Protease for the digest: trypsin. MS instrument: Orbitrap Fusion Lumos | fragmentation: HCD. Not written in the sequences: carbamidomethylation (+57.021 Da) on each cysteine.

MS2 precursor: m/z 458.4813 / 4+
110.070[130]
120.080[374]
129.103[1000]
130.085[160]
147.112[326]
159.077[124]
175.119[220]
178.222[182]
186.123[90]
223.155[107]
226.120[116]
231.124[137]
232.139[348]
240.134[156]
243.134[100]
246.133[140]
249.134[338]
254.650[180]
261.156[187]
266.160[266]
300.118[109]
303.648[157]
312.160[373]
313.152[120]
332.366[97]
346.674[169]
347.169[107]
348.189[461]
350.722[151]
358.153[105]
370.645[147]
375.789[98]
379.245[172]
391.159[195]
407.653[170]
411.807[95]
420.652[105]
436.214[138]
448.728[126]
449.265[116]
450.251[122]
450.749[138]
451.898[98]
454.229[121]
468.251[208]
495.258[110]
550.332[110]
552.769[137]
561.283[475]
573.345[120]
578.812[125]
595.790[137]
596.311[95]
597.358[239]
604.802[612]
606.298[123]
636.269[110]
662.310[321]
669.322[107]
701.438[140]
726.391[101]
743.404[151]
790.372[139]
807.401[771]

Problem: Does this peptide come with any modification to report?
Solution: No modification to report.

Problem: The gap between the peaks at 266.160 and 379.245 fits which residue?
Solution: Observed difference: 113.085. Matching residue: leucine or isoleucine (L/I). Residue mass: 113.084.

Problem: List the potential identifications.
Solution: KHIEDSGEKPNTFSNK (very high)

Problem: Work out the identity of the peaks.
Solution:
- Imm-H, 110.070
- Imm-F, 120.080
- y1-18, 129.103
- y1-17, 130.085
- y1, 147.112
- int(IE), 243.134
- b4-17^2, 246.133
- b2-17, 249.134
- b4^2, 254.650
- y2, 261.156
- b2, 266.160
- b5-17^2, 303.648
- b5^2, 312.160
- int(PNT), 313.152
- b6-18^2, 346.674
- b6-17^2, 347.169
- y3, 348.189
- b3, 379.245
- p-17^4, 454.229
- y8^2, 468.251
- y4, 495.258
- b10-17^2, 552.769
- b10^2, 561.283
- y11-18^2, 595.790
- y5, 596.311
- y11^2, 604.802
- b5-17, 606.298
- y12^2, 662.310
- y7-17, 790.372
- y7, 807.401

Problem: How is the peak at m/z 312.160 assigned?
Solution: m/z 312.160 = b5^2; the first 5 residues (KHIED), charge 2+.

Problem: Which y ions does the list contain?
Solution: y1, y2, y3, y4, y5, y7, y8, y11 and y12.